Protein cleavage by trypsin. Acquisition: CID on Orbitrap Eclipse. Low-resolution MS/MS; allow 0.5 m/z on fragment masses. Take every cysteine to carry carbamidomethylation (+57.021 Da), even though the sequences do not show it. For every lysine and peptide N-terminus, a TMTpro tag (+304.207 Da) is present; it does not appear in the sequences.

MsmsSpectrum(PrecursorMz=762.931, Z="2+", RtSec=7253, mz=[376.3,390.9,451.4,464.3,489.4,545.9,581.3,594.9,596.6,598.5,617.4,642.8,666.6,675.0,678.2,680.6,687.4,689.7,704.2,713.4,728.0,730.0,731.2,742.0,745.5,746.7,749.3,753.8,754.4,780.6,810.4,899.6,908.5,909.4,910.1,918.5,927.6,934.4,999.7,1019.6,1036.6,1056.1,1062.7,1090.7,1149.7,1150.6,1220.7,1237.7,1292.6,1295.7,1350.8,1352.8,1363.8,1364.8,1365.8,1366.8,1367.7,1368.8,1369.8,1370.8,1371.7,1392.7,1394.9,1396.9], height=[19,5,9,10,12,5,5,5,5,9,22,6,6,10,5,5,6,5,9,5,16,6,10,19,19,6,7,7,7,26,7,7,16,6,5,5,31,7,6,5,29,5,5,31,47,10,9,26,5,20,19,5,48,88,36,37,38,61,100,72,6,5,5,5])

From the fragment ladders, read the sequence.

The 2+ precursor at m/z 762.931 corresponds to a neutral mass of 1523.847 Da.

y series, C-terminal residue first, counted from water plus a proton (19.018):
y 598.5: +579.5 = maybe F + K(+304.21), or K(+304.21) + M(+15.99); order not shown
y 745.5: +147.0 = F
y 908.5: +163.0 = Y
y 1036.6: +128.1 = Q
y 1149.7: +113.1 = L/I
Remainder from the last y ion to MH+: 375.2 = A with the terminal +304.21

Reading from the N-terminal end, the b series starts at a proton (1.007):
b1 376.3: +375.3 = A with the terminal +304.21
b2 489.4: +113.1 = L/I
b3 617.4: +128.0 = Q
b4 780.6: +163.2 = Y
b5 927.6: +147.0 = F
b6 1090.7: +163.1 = Y
b7 1237.7: +147.0 = F
b8 1350.8: +113.1 = L/I
Subtracting water and the last b ion from MH+: 156.0 = R

The peptide ALQYFYFLR is the match, with a theoretical mass of 1523.846 Da. The mass differences alone cannot distinguish L from I.

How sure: 99%
Marked peaks: y4 598.5, y5 745.5, y6 908.5, y7 1036.6, y8 1149.7, b1 376.3, b2 489.4, b3 617.4, b4 780.6, b5 927.6, b6 1090.7, b7 1237.7, b8 1350.8, y7-NH3 1019.6, b7-NH3 1220.7, a5 899.6, a6 1062.7, y6 isotope 909.4, y8 isotope 1150.6